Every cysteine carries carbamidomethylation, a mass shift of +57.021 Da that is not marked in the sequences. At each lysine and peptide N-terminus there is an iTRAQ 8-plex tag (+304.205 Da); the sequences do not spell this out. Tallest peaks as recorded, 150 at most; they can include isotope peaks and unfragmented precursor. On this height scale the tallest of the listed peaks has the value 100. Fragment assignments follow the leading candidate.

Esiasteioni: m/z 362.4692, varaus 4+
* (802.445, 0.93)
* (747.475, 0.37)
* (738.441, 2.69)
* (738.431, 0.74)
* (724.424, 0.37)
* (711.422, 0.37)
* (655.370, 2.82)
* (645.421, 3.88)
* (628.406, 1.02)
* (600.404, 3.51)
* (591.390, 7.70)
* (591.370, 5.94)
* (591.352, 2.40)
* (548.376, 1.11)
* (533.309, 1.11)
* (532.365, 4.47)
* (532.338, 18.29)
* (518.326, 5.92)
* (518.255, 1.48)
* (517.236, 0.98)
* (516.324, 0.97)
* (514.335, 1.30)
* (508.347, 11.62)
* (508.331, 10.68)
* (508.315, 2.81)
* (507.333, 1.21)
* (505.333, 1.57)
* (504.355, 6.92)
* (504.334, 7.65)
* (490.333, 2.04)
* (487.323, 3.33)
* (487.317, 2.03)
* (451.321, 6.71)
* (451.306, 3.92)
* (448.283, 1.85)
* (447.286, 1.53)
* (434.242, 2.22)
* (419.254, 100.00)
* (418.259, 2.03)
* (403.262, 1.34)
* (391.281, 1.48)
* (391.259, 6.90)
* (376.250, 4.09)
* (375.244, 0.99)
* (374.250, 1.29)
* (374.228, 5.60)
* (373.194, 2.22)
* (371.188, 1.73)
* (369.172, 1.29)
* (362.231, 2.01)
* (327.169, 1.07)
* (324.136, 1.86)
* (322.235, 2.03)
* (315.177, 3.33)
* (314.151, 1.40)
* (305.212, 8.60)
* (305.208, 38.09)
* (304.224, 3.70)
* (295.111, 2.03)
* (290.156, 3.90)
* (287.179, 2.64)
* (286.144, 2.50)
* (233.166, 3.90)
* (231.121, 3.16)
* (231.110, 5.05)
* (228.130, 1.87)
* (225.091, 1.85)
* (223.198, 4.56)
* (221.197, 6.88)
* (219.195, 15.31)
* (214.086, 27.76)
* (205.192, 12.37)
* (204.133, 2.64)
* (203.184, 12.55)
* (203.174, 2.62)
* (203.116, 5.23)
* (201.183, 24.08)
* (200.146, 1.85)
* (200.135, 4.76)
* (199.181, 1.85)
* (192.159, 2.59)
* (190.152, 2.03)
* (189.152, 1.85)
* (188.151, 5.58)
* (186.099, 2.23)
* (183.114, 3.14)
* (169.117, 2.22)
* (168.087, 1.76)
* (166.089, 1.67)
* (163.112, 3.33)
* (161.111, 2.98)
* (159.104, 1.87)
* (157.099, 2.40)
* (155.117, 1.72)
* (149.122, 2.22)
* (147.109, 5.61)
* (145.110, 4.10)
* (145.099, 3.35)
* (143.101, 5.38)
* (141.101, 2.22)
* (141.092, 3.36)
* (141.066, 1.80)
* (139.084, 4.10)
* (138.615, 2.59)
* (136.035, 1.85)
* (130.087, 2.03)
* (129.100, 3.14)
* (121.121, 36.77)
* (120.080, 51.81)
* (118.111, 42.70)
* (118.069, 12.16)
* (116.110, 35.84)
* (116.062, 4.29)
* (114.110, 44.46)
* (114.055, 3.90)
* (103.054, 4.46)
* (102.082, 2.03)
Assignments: y1 = 451.321; y2 = 508.347; y3 = 655.370; y4 = 802.445; b1 = 419.254; b2 = 532.338; b3 = 645.421; y4-CH4SO = 738.441; b2-H2O = 514.335; a1 = 391.259; intact tag = 305.212; reporter ion = 114.110; reporter ion = 116.110; reporter ion = 118.111; reporter ion = 121.121
Sequences that fit:
- NILFM[Oxidation]GK | 99%
Formula: C52[13C]14H111N15[15N]2O16S | Calculated monoisotopic mass: 1445.8526 Da | Precursor error: -3.4 ppm | Protein match: Serpin domain-containing protein (SERPINA4, A0ABI7Y024) | Protein positions: 472-478 | Taxon: Felis catus

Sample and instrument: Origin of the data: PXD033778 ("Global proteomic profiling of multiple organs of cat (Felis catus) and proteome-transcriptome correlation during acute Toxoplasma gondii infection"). Sample: Felis catus. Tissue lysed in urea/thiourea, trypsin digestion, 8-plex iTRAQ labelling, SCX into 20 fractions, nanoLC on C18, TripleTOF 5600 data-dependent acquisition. Digestion protease: trypsin. These spectra were measured on TripleTOF 5600.